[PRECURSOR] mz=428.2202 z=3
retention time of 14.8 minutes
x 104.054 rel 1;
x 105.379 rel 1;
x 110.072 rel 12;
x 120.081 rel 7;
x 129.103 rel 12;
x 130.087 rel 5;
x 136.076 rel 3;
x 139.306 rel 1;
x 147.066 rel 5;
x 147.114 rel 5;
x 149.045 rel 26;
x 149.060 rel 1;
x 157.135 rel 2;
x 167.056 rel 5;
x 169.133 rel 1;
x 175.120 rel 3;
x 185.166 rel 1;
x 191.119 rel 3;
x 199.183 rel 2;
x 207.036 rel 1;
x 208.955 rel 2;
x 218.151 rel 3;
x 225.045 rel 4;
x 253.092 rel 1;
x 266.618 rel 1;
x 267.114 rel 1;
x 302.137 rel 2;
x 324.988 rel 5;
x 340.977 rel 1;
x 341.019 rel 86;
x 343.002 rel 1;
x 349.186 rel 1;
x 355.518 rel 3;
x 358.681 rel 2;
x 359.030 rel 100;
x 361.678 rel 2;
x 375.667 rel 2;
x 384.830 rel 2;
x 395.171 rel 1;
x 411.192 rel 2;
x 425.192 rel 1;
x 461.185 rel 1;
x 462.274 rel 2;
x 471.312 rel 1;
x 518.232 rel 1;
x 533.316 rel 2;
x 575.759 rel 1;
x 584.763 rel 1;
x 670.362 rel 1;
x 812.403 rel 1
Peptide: AFHEAGHAIMAK (90%)
Mods: none | Formula: C57H87N17O15S | Theoretical neutral mass: 1281.6288 Da | Mass error: +7.7 ppm | Cleavages seen: 7 of 11 | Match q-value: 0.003 | Protein: Mitochondrial inner membrane i-AAA protease supercomplex subunit YME1 (YME1, P32795) | Species: Saccharomyces cerevisiae | Observed mass: 1281.639 Da
Fragment annotation: 104.054 [immonium M], 110.072 [immonium H], 120.081 [immonium F], 129.103 [y1-H2O], 130.087 [y1-NH3], 147.114 [y1], 191.119 [a2], 218.151 [y2], 349.186 [y3], 355.518 [y10^3], 375.667 [b7^2], 411.192 [b8^2], 462.274 [y4], 533.316 [y5], 670.362 [y6]

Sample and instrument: The origin of the sample is Saccharomyces cerevisiae. The study screens AMPylated (and phosphorylated) proteins in yeast mitochondria from wild-type cells and cells lacking the SelO-family AMPylase Fmp40. Percoll-purified mitochondria from both strains were analysed label-free, alongside Trx3-myc pull-downs from both backgrounds. A role for Atp16 serine 29 modification in ATP synthase coupling was then tested with point mutants. Sample details: material: mitochondria; genotype: fmp40 deletion; method: Orbitrap Exploris 480, DDA positive mode. Proteins were subjected to digestion with trypsin. Fragmentation method: HCD.